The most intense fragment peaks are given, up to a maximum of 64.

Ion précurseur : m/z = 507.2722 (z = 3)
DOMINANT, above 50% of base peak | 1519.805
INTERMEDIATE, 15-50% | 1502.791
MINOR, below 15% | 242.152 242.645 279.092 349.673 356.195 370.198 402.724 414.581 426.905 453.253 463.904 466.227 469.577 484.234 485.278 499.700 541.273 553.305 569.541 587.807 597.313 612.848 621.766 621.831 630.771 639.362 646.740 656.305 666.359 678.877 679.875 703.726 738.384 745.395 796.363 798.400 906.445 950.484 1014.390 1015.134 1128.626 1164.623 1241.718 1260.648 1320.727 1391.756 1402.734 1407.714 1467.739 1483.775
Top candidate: QNLK(+86.04)FHQLSYR [40%]; other [60%]
Precursor neutral mass: 1518.795 Da
Peaks accounted for: 666.359 y5+, 950.484 y7+, 1164.623 y8+, 639.362 y9++, 1391.756 y10+, 356.195 b3+, 553.305 b4-NH3+, 1519.805 precursor+

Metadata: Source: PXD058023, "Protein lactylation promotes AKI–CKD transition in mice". Species: Mus musculus. Recorded for this sample: material: kidney. The protease used was trypsin. Instrument for these spectra: timsTOF Pro. Multiply charged fragments may be listed at their singly charged m/z, since the data were charge-deconvoluted.